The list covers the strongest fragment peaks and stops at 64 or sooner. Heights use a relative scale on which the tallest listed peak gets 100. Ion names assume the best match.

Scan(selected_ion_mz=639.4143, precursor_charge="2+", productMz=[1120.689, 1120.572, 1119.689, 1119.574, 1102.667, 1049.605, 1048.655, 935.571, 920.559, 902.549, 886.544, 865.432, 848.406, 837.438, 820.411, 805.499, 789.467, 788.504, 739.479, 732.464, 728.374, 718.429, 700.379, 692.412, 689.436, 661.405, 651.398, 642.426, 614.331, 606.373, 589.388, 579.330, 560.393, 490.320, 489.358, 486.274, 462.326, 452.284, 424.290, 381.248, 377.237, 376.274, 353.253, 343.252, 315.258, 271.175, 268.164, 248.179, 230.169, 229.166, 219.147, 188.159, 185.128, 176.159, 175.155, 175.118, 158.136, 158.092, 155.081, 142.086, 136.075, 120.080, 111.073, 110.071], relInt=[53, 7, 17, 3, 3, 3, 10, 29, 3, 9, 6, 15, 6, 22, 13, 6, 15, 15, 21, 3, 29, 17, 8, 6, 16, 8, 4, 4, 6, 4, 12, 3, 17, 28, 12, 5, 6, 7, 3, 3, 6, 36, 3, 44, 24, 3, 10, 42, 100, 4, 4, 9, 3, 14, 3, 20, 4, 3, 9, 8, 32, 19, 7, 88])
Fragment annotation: 376.274 [y1], 489.358 [y2], 560.393 [y3], 689.436 [y4], 788.504 [y5], 935.571 [y6], 343.252 [b1], 490.320 [b2], 589.388 [b3], 718.429 [b4], 789.467 [b5], 902.549 [b6], 315.258 [a1], 462.326 [a2], 120.080 [immonium F], 230.169 [intact tag]
Putative peptide: [+229.1629]-LFVEALK[+229.1629]
Conf.: 99%
Next best: none found
Modified residues: a TMT 6/10/11-plex tag on the N-terminus and a TMT 6/10/11-plex tag on K7 | Elemental formula: C56[13C]8H106N10[15N]2O14 | Share of listed intensity explained: 42% | Bond coverage: 6 of 6 | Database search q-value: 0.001 | Precursor neutral mass: 1276.814 Da | Order not fixed by the main ion series: none

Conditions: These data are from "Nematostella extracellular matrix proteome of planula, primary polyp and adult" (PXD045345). Origin (species): Nematostella vectensis. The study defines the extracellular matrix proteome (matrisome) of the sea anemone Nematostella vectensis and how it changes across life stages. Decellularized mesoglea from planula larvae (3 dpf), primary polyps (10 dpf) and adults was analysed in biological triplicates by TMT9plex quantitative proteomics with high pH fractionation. Conditions of this sample: material: decellularized mesoglea (extracellular matrix). For digestion, trypsin was used. Which instrument? Q Exactive.